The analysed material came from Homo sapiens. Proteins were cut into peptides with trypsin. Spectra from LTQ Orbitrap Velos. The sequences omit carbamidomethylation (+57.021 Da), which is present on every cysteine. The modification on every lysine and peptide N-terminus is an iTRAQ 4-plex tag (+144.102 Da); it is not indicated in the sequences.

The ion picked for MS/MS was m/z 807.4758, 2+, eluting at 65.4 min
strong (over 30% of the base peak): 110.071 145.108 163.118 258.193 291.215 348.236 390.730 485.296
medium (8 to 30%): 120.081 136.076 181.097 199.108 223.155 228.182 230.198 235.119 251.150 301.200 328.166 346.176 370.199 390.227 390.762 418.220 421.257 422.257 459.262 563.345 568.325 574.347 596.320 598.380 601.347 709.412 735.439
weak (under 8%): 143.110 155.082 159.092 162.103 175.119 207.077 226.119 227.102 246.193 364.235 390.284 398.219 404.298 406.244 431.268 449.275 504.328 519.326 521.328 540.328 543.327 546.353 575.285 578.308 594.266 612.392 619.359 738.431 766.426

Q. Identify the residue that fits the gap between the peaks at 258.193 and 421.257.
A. The step is 163.064; tyrosine (Y) has residue mass 163.063 and matches it.

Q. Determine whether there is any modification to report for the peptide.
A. Negative.

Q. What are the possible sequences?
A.
1. IYPTFLHLHGK	high, 99%

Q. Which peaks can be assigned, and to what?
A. 110.071 immonium H, 120.081 immonium F, 136.076 immonium Y, 145.108 tag ion, 181.097 int PT-H2O, 199.108 int PT, 223.155 int LH-CO, 230.198 a1, 251.150 int LH, 258.193 b1, 291.215 y1, 328.166 int PTF-H2O, 346.176 int PTF, 348.236 y2, 364.235 int LHL, 398.219 int FLH, 421.257 b2, 459.262 int PTFL, 485.296 y3, 596.320 int PTFLH, 598.380 y4, 601.347 b4-H2O, 619.359 b4, 709.412 int PTFLHL, 735.439 y5, 738.431 a5, 766.426 b5

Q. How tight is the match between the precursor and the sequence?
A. Error +2.3 ppm vs. calculated m/z 807.4739.

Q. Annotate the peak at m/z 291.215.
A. The peak at m/z 291.215 is y1: the last residue (K), charge 1+.